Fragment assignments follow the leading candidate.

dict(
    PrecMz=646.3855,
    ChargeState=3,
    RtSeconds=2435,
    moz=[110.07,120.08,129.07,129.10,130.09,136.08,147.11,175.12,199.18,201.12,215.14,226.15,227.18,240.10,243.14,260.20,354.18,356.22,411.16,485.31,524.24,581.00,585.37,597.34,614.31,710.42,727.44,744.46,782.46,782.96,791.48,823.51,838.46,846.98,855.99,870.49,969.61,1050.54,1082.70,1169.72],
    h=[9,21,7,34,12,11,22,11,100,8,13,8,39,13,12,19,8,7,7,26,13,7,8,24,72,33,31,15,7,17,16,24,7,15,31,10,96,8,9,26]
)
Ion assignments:
147.11 → y1 +K
260.20 → y2 +I
744.46 → y7
969.61 → y9 +PK
485.31 → y9^2
1082.70 → y10 +I
1169.72 → y11 +S
585.37 → y11^2
727.44 → y14^2 +GNI
791.48 → y15^2 +Q
855.99 → y16^2 +E
227.18 → b2 +LL
356.22 → b3 +E
129.10 → y1-H2O
130.09 → y1-NH3
782.46 → y15-H2O^2
782.96 → y15-NH3^2
846.98 → y16-H2O^2
199.18 → a2
201.12 → int(IS)
215.14 → int(LE-CO)
226.15 → int(PK)
243.14 → int(LE)
597.34 → int(PKSNGL)
Proposed peptides:
#1 LLEQGNISIPKSNGLIIK [near certain, 99%]
Chemical formula: C87H153N23O26; Monoisotopic mass: 1936.1357 Da; Share of listed intensity explained: 69%; Precursor neutral mass: 1936.135 Da; Residues whose order the peaks leave open: G5-I7, P10-K11, S12-I16

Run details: Conditions of this sample: run type: standard. Fragmentation was done with HCD. No biological sample was used; the peptides were synthesised.